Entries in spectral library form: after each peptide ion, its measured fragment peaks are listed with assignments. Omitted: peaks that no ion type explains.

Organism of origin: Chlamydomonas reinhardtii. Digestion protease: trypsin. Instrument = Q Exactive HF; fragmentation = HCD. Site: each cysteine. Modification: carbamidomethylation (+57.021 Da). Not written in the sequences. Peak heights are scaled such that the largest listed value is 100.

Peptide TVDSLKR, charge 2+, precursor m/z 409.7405
(112.087,2%) <immonium R-17>
(158.093,3%) <y1-17>
(173.129,100%) <a2>
(175.119,27%) <y1>
(183.113,2%) <b2-18>
(201.124,15%) <b2>
(252.168,2%) <y4^2>
(286.188,2%) <y2-17>
(303.214,2%) <y2>
(309.683,5%) <y5^2>
(350.212,2%) <y6-18^2>
(359.213,5%) <y6^2>
(503.329,20%) <y4>
(600.348,3%) <y5-18>
(601.331,5%) <y5-17>
(618.357,63%) <y5>
(717.427,4%) <y6>
P(correct): 0.99

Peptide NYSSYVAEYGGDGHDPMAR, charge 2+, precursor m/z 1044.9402
(136.076,18%) <immonium Y>
(175.119,12%) <y1>
(246.156,3%) <y2>
(250.119,25%) <a2>
(261.088,4%) <b2-17>
(278.113,32%) <b2>
(320.123,7%) <internal YSS-18>
(338.133,3%) <internal YSS>
(347.135,11%) <b3-18>
(348.118,3%) <b3-17>
(365.145,5%) <b3>
(434.166,11%) <b4-18>
(437.201,3%) <internal SSYV>
(457.223,3%) <y4-17>
(474.249,100%) <y4>
(587.241,3%) <a5>
(588.247,3%) <y11^2>
(589.272,3%) <y5>
(597.230,6%) <b5-18>
(615.237,3%) <b5>
(697.285,3%) <b6-17>
(783.355,19%) <y7>
(955.399,4%) <y9>
(1012.428,12%) <y10>
(1175.487,12%) <y11>
(1176.484,14%) <y11 iso1>
(1375.568,13%) <y13>
P(correct): 0.99

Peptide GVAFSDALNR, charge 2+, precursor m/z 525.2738
(120.081,52%) <immonium F>
(129.102,100%) <a2>
(157.097,73%) <b2>
(158.092,5%) <y1-17>
(159.077,14%) <internal DA-28>
(175.119,27%) <y1>
(187.071,15%) <internal DA>
(191.118,38%) <internal AF-28>
(219.112,8%) <internal AF>
(228.134,38%) <b3>
(256.093,9%) <internal SDA-18>
(272.134,5%) <y2-17>
(274.102,13%) <internal SDA>
(289.162,5%) <y2>
(402.247,7%) <y3>
(473.283,37%) <y4>
(516.262,4%) <prec-18^2>
(588.310,21%) <y5>
(675.341,62%) <y6>
(822.408,34%) <y7>
(893.446,38%) <y8>
P(correct): 0.99